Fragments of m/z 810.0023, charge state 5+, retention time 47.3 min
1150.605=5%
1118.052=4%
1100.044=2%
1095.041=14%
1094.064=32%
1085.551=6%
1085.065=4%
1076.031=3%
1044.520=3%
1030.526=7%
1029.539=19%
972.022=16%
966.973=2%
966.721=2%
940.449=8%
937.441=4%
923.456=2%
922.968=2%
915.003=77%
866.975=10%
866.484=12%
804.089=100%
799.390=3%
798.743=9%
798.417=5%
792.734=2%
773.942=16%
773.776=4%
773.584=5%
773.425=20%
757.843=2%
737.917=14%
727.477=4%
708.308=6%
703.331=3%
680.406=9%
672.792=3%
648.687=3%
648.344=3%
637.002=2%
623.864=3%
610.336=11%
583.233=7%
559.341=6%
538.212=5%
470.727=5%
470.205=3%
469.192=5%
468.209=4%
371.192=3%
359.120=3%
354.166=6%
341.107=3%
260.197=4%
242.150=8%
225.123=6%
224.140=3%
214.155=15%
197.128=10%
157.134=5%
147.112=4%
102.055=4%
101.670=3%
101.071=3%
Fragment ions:
y8: 940.449
y8²⁺: 470.727
a2: 157.134
y20²⁺: 1118.052
imm(E): 102.055
y19²⁺: 1044.520
imm(Q): 101.071
y16²⁺: 922.968
Possible identities:
  ALPEETIRACEEADAVLFGSVGGPKWEHLPANEQPER [0.60]

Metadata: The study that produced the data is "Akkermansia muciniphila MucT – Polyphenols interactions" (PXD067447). The sample was sourced from Akkermansia muciniphila ATCC BAA-835. Sample details: strain: MucT (ATCC BAA-835); material: cells; medium: basal medium; treatment: vehicle control; time: 21 h. Digestion: trypsin. MS instrument: Orbitrap Exploris 480 | fragmentation: HCD.